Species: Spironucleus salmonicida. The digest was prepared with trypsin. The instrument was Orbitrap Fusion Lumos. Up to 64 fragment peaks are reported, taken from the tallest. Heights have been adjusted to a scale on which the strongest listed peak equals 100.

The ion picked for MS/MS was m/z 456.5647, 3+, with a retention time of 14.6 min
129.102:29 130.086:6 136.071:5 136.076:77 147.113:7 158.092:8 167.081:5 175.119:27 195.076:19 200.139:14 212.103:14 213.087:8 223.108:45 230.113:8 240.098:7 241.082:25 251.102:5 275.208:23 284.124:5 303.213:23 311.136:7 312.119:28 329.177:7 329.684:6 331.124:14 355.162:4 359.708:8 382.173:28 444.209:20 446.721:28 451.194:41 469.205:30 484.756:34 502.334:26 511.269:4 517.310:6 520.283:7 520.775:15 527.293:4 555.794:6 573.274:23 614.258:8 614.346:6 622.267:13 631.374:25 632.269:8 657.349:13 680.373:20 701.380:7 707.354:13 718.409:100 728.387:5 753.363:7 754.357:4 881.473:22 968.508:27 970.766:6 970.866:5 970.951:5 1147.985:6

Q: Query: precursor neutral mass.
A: That works out to 1366.672 Da: (m/z − 1.00728) × 3.

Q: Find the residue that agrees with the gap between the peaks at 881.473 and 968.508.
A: The peaks are 87.035 apart, matching serine (S) with residue mass 87.032.

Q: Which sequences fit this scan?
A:
  QEAASYSENIKK (0.99)

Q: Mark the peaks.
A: y6 718.409; imm Y 136.076; internal-SY-CO 223.108; y8^2+ 484.756; b5-H2O 469.205; y1-H2O 129.102; b3-NH3 312.119; b4-H2O 382.173; y8 968.508; y4 502.334; y5 631.374; b2-NH3 241.082; y2 275.208; y7 881.473; internal-SENI 444.209; internal-SEN 331.124; y6^2+ 359.708; a2 230.113; b6-H2O 632.269; y1 147.113; b2-H2O 240.098; b3-H2O 311.136; y6-NH3 701.380; y10^2+ 555.794; y5-NH3 614.346; y1-NH3 130.086; internal-SY 251.102; y9-H2O^2+ 511.269

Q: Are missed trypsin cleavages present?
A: 1 (after K11).

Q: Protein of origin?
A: Heat shock protein 70 (SS50377_16516, V6LGV5), residues 529 to 540.

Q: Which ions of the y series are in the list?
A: y1, y2, y4, y5, y6, y7, y8 and y10.